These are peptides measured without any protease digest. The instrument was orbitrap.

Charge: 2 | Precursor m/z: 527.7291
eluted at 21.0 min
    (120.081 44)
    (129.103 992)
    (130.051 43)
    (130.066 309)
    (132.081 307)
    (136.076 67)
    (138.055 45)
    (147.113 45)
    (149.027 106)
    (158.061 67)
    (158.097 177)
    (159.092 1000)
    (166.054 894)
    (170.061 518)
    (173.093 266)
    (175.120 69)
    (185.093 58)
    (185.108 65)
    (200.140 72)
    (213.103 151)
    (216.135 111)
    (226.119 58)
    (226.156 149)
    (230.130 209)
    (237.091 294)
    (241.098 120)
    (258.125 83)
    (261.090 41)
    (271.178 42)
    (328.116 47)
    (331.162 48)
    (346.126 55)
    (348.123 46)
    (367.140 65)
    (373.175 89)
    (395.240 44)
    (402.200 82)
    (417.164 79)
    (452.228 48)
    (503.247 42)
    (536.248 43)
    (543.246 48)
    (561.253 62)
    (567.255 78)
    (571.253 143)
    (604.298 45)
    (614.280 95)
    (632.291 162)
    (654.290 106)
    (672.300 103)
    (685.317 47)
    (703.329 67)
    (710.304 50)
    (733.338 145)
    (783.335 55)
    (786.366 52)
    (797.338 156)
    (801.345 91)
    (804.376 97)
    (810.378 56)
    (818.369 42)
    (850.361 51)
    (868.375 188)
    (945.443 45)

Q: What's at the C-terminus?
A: Methionine (M).

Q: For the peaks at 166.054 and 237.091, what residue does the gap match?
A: Spacing 71.037 -> alanine (A), residue mass 71.037.

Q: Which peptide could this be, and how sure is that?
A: WASKDTEAM(ox) (very high, 99%)

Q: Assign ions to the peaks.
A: 166.054 y1, 237.091 y2, 710.304 y6, 797.338 y7, 868.375 y8, 258.125 b2, 818.369 b7, 173.093 y2-CH4SO, 348.123 y3-H2O, 733.338 y7-CH4SO, 804.376 y8-CH4SO, 850.361 y8-H2O, 571.253 b5-NH3, 672.300 b6-NH3, 801.345 b7-NH3, 230.130 a2, 328.116 internal-DTE-H2O, 331.162 internal-SKD, 346.126 internal-DTE, 402.200 internal-ASKD, 417.164 internal-DTEA, 159.092 imm(W)

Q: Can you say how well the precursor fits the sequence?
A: Since the calculated m/z is 527.7291, the error works out to -0.1 ppm.

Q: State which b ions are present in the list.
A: b2 and b7.

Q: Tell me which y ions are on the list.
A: y1, y2, y6, y7 and y8.

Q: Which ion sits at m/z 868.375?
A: The ion y8 accounts for m/z 868.375: the last 8 residues (ASKDTEAM), charge 1+.